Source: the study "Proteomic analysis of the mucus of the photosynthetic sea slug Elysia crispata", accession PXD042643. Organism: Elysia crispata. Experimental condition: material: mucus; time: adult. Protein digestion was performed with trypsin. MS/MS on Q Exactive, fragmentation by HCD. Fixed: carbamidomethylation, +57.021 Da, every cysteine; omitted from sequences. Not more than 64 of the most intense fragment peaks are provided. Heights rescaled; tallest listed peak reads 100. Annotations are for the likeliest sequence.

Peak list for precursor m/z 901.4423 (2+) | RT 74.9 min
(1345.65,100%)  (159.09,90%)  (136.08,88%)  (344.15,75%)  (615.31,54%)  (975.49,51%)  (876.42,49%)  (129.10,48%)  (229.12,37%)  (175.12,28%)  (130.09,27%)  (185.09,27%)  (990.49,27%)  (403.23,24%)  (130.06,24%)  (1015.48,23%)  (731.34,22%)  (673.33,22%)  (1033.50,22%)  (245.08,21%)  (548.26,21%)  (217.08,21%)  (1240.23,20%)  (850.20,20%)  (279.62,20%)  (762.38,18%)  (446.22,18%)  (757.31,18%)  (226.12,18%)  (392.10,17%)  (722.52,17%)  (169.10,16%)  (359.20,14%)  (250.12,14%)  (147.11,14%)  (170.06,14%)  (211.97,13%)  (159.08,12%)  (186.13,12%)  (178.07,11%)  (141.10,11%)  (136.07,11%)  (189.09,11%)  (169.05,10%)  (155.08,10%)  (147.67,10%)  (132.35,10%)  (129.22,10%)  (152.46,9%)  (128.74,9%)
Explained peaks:
y1 +R: 175.12
y3 +VE: 403.23
y5 +PD: 615.31
y6 +F: 762.38
y7 +N: 876.42
y8 +V: 975.49
y11 +PSW: 1345.65
y11++: 673.33
b2 +VE: 229.12
b3 +D: 344.15
int PS: 185.09
int ED-CO: 217.08
int ED: 245.08
immonium W: 159.09
Hits: {"VEDLPSWVNFPDVER": "confident"}
Molecular formula: C82H120N20O26
Theoretical neutral mass: 1800.8683 Da
Error: +1.0 ppm
Intensity explained: 48%
Bond coverage: 9 of 14
Protein's organism: Elysia crispata
Neutral mass: 1800.870 Da